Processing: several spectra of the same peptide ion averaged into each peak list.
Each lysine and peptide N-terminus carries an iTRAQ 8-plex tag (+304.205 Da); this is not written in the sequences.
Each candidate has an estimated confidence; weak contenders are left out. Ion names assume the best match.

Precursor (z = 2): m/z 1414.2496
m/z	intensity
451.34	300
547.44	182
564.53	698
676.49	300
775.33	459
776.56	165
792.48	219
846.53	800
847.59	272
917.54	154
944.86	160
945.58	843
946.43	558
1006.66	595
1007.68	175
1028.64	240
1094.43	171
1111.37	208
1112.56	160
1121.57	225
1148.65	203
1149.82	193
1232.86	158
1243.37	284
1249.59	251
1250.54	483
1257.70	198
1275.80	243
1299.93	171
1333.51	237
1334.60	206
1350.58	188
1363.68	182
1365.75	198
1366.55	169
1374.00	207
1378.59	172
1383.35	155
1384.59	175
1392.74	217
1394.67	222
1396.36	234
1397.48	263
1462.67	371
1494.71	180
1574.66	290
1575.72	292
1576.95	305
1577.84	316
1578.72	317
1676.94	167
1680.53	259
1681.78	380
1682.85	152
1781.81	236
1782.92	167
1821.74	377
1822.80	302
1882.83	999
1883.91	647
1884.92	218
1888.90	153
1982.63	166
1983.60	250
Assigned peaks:
| m/z | ion |
|---|---|
| 451.34 | y1 +K |
| 564.53 | y2 +L |
| 792.48 | y4 +LD |
| 1006.66 | y6 +TI |
| 1121.57 | y7 +D |
| 1250.54 | y8 +E |
| 1365.75 | y9 +D |
| 1494.71 | y10 +E |
| 1781.81 | y13 +TGE |
| 1882.83 | y14 +T |
| 547.44 | b2 +LE |
| 676.49 | b3 +E |
| 775.33 | b4 +V |
| 846.53 | b5 +A |
| 945.58 | b6 +V |
| 1333.51 | b10 |
| 1462.67 | b11 +E |
| 1821.74 | b14 +DED |
| 1232.86 | y8-H2O |
| 1028.64 | b7-H2O |
| 917.54 | a6 |
| 847.59 | b5 13C |
| 946.43 | b6 13C |
| 1007.68 | y6 13C |
| 1334.60 | b10 13C |
| 1366.55 | y9 13C |
| 1782.92 | y13 13C |
| 1822.80 | b14 13C |
| 1883.91 | y14 13C |
Likeliest peptide: LEEVAVTTGEEDEDTILDLK
Assignment confidence: 99%
Other contenders: none
Modified residues: only the fixed ones | Chemical formula: C108[13C]14H203N27[15N]2O46 | Calculated monoisotopic mass: 2826.4847 Da | Explained intensity: 58% | Source protein: Ran-binding protein 1 homolog b (RANBP1B, Q8RWG8)

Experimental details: Sample source (organism): Arabidopsis thaliana. Fragmentation was done with CID. Low-resolution MS/MS; allow 0.5 m/z on fragment masses.